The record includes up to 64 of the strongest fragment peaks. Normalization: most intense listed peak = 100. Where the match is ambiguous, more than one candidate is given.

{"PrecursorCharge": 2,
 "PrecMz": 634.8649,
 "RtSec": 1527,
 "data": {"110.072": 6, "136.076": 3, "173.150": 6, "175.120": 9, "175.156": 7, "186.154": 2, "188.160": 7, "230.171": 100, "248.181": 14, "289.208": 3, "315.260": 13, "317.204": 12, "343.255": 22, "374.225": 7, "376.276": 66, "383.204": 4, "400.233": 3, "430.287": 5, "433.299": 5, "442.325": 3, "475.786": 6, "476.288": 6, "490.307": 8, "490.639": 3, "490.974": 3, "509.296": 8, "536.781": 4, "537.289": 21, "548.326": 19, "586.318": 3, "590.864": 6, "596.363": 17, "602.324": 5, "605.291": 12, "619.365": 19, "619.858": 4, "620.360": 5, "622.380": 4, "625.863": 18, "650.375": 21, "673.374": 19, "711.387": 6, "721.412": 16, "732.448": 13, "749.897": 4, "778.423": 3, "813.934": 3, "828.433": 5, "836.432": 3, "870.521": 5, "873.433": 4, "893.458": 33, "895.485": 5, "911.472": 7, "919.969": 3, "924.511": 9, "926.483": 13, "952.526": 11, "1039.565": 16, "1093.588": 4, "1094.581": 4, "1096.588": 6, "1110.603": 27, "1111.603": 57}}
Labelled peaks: 376.276 is y1 +K[TMT6plex]; 548.326 is y3 +GD; 619.365 is y4 +A; 732.448 is y5 +L; 952.526 is y7 +GY; 317.204 is b1 +[TMT6plex]-S; 374.225 is b2 +G; 537.289 is b3 +Y; 650.375 is b4 +L; 721.412 is b5 +A; 778.423 is b6 +G; 893.458 is b7 +D; 289.208 is a1; 509.296 is a3; 622.380 is a4; 625.863 is precursor-H2O(2+); 136.076 is imm. Y; 230.171 is whole tag
Candidate: [TMT6plex]-SGYLAGDK[TMT6plex]
Chance of being right: 99%
Modified residues: a TMT 6/10/11-plex tag on the N-terminus and a TMT 6/10/11-plex tag on K8
Formula: C51[13C]8H95N11[15N]2O17
Calculated mass: 1267.7178 Da
Mass error: -2.0 ppm
Explained intensity: 49%
Order taken from the database: none

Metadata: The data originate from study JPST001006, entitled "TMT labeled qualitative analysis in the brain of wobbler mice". Organism(s): Mus musculus. Sample details: material: brain; tmt mix: wobbler and wild type; fraction: 12. Digestion was done with trypsin. Instrument = Q Exactive.